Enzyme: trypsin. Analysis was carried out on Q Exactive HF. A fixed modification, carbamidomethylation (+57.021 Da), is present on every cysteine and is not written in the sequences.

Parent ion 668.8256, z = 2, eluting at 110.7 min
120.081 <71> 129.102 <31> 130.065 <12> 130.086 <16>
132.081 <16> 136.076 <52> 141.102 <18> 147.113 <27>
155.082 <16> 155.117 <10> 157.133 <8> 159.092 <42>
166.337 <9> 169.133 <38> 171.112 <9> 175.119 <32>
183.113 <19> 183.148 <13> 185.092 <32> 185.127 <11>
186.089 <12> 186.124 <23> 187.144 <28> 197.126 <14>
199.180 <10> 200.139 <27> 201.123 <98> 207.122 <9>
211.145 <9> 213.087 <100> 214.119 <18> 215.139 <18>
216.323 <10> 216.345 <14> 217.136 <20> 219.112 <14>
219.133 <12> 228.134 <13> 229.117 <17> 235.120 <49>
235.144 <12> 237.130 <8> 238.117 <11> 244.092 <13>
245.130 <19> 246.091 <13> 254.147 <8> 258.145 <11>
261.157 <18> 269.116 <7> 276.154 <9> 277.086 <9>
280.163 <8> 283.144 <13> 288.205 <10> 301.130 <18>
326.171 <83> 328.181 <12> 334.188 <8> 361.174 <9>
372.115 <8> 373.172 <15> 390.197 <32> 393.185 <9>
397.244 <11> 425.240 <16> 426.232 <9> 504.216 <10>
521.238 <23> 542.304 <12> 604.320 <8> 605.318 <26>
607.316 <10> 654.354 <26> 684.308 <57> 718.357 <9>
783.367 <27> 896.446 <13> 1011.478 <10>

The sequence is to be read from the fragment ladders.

Precursor m/z 668.8256 at 2+ works out to 1335.637 Da neutral mass.

y series from the C-terminal end, starting value H2O + H+ (19.018):
y1 147.113: +128.095 = K
y2 276.154: +129.041 = E
y3 390.197: +114.043 = N
y4 521.238: +131.041 = M
y6 783.367: +262.129 = a gap that fits V + Y (order open)
y7 896.446: +113.079 = L/I
y8 1011.478: +115.032 = D
The last y ion falls 325.17 short of MH+, which corresponds to an unassigned stretch

With a proton (1.007) as the starting point, the b ladder from the N-terminus reads:
b2 229.117: +228.110 = a gap that fits D + L/I, or E + V, or M + P (order open)
b3 326.171: +97.054 = P

Together the steps give <228.110>PDL<262.129>MNEK, with each open stretch written as its mass. Read L as L or I.

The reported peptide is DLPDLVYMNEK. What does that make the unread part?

228.110 = DL (calculated 228.111)
262.129 = VY (calculated 262.132)
Calculated mass 1335.638 Da; observed 1335.637 Da.

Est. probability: 0.99
Ion assignments: y1-H2O (129.102), y1-NH3 (130.086), imm(Y) (136.076), y1 (147.113), a2 (201.123), b2 (229.117), y2-H2O (258.145), y2 (276.154), b3 (326.171), y3-NH3 (373.172), y3 (390.197), internal PDLV (425.240), y4-NH3 (504.216), y4 (521.238), y6 (783.367), y7 (896.446), y8 (1011.478)